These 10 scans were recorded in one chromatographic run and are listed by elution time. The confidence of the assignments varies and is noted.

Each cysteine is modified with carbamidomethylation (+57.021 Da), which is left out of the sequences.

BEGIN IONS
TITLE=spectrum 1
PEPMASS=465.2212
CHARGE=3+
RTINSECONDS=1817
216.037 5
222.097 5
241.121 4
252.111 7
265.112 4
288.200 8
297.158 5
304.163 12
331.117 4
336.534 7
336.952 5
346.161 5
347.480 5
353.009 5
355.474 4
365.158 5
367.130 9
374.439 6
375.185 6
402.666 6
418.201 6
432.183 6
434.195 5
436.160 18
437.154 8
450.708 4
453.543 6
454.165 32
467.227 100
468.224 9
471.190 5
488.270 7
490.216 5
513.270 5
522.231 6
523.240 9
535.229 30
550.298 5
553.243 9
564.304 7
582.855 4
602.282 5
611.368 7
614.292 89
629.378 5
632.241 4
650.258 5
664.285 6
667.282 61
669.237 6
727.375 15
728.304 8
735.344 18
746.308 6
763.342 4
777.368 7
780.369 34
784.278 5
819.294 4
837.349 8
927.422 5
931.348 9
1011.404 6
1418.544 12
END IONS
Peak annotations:
252.111 int NH
304.163 y2
367.130 b3
436.160 b4-H2O
454.165 b4
467.227 y3
535.229 b5-H2O
553.243 b5
614.292 y4
650.258 b6-NH3
667.282 b6
727.375 y5
763.342 b7-NH3
780.369 b7
927.422 b8
Matches:
1) DNHSVNLFYER	0.99
Order taken from the database: D1-H3, E10-R11

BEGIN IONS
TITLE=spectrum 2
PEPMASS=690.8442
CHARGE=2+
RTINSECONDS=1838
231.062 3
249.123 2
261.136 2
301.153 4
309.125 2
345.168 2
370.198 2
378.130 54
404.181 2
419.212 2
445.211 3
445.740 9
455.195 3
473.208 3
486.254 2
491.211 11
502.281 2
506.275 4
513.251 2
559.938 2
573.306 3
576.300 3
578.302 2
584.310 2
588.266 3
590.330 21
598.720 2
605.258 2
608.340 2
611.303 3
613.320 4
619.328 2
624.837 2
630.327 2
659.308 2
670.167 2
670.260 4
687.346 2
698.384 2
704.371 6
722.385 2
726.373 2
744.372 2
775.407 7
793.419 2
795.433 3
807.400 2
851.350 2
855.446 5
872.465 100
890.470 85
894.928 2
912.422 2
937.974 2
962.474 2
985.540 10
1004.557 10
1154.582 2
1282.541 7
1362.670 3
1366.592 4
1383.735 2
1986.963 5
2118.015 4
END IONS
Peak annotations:
231.062 b2
249.123 int TF
378.130 b3
445.740 y8++
473.208 b4-H2O
491.211 b4
502.281 y9++
588.266 b5
590.330 y5-H2O
608.340 y5
630.327 int PANTFV
659.308 b6
704.371 y6-H2O
722.385 y6
775.407 y7-H2O
793.419 y7
872.465 y8-H2O
890.470 y8
985.540 y9-H2O
Matches:
1) DDFLPANTFVNK	0.99
Order taken from the database: T8-K12

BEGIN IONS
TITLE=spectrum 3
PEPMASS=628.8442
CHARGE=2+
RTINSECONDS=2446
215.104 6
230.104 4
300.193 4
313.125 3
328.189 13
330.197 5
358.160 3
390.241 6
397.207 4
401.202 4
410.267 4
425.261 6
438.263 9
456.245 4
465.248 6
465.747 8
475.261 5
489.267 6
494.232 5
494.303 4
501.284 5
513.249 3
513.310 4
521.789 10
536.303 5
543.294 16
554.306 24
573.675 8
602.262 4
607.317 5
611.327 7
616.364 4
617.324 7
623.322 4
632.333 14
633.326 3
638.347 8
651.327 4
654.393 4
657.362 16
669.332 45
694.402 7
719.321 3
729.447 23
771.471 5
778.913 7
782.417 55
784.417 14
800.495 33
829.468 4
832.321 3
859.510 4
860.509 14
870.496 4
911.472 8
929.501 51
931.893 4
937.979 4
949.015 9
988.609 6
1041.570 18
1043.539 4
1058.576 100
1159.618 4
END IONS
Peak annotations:
215.104 b2
300.193 a3
328.189 b3
358.160 int IDE
425.261 y3
456.245 y7-H2O++
465.248 y7++
475.261 b4
521.789 y8++
536.303 y4-H2O
554.306 y4
651.327 y5-H2O
669.332 y5
782.417 y6
911.472 y7-H2O
929.501 y7
Matches:
1) DVLFIDEIHR	0.90
Order taken from the database: D1-V2, I8-R10

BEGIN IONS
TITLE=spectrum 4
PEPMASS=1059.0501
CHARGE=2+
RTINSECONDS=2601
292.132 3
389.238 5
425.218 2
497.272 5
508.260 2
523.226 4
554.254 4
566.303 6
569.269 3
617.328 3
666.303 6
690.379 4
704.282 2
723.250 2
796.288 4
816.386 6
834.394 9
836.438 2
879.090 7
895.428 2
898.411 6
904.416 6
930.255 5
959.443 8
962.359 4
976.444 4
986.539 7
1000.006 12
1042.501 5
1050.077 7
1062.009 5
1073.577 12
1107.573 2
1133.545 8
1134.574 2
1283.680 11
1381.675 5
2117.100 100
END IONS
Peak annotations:
690.379 y14-NH3++
704.282 b6-NH3
816.386 b7-H2O
834.394 b7
986.539 y10
1073.577 y11
1283.680 y13
2117.100 precursor
Matches:
1) EQNVSYIPLSAINGGNVVDK	0.60
2) anything else	0.40

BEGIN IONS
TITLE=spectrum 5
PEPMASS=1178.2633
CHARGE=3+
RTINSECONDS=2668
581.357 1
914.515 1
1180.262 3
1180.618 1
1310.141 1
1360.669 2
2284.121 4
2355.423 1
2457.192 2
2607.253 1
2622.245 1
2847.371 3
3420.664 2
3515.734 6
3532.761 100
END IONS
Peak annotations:
581.357 b6-H2O
914.515 b9
1310.141 y23++
2284.121 y20
2847.371 y25
3532.761 precursor
Matches:
1) ILIASTSEVYGDPLVHPQTEEYYGNVNTIGPR	0.60
2) anything else	0.40

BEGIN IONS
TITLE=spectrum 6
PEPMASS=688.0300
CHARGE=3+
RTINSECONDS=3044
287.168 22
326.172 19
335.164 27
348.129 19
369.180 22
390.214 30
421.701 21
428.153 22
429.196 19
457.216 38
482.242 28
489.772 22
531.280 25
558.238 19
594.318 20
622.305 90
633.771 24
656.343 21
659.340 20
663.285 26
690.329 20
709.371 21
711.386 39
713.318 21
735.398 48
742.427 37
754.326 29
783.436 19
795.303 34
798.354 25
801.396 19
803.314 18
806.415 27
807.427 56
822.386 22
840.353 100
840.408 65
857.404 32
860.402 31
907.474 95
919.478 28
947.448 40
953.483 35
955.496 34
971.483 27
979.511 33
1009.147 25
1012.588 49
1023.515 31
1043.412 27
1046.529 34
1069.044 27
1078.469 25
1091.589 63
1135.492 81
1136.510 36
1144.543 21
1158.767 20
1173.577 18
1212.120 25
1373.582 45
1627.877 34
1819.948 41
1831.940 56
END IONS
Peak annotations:
594.318 y12-NH3++
622.305 y6
735.398 y7
754.326 b8-NH3
806.415 y8
907.474 y9
953.483 b10-H2O
971.483 b10
1091.589 y11
1831.940 y19-NH3
Matches:
1) NVENGGSLSIIATALTETGSK	0.90
Order taken from the database: N1-I10, I11-A12, T16-K21

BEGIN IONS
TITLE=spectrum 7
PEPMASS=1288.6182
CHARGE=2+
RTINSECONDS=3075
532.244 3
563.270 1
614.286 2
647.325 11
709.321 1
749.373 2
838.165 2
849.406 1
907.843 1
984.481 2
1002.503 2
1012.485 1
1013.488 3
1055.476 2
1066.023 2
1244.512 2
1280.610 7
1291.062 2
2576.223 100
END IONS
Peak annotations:
647.325 y5
709.321 b6-NH3
849.406 y7
984.481 b8-H2O
1002.503 b8
1012.485 y8
1280.610 y11-NH3
2576.223 precursor
Matches:
1) LSSYFQYLYNGEVYTTPFNNR	0.60
2) anything else	0.40

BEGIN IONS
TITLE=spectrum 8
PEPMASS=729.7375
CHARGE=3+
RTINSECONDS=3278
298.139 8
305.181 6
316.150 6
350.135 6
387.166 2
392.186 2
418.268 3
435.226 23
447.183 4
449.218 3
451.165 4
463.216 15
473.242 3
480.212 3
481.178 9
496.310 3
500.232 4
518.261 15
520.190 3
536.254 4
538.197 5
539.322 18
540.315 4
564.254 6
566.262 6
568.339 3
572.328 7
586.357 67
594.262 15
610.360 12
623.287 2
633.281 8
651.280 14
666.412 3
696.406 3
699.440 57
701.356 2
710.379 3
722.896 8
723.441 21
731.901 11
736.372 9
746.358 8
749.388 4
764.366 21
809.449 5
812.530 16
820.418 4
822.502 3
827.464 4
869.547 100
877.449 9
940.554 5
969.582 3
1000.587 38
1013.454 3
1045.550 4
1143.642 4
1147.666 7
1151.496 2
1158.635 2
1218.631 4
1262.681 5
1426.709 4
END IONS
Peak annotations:
539.322 y5
610.360 y6
723.441 y7
809.449 b8-H2O
822.502 y8
827.464 b8
940.554 b9
969.582 y9
1218.631 b11
Matches:
1) LVTNQGTILYDFVIAPPTPK	0.90
Order taken from the database: L1-I8, Y10-D11, P16-K20

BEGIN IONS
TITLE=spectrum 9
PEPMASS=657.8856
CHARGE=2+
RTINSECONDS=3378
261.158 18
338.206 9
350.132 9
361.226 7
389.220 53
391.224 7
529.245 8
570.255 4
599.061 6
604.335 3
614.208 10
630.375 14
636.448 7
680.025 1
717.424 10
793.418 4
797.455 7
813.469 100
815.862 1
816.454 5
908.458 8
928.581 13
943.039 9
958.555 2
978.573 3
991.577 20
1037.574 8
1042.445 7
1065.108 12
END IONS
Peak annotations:
261.158 b2
361.226 a3
389.220 b3
813.469 y7
1037.574 y9-NH3
Matches:
1) FLQIPIPMLSR	0.90
Order taken from the database: F1-L2, P5-R11

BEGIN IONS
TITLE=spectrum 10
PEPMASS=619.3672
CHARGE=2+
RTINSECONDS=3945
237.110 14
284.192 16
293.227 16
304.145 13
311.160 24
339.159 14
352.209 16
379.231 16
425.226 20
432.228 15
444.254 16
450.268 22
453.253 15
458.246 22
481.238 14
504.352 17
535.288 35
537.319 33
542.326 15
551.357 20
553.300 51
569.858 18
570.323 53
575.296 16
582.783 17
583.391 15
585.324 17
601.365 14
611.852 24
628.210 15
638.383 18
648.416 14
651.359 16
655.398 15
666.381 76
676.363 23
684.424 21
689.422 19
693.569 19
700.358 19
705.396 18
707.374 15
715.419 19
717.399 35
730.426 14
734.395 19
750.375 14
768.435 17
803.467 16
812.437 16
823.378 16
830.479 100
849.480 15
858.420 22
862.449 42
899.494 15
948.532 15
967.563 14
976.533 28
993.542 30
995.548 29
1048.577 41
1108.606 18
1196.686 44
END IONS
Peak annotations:
542.326 a6
553.300 b6-NH3
570.323 b6
666.381 b7-NH3
830.479 b8
976.533 b9-NH3
993.542 b9
Matches:
1) TLNAGLIFYIL	0.90
Order taken from the database: T1-L6, I7-F8

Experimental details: Taxon: Flavobacterium johnsoniae. Membranes pelleted by ultracentrifugation, inner membrane solubilized with N-lauroylsarcosine; FASP trypsin digestion; nanoElute2 60 min gradient, C18 25 cm column; timsTOF Pro PASEF; PEAKS label-free quantification. Peptides were produced with trypsin as the protease. Data were collected on timsTOF Pro.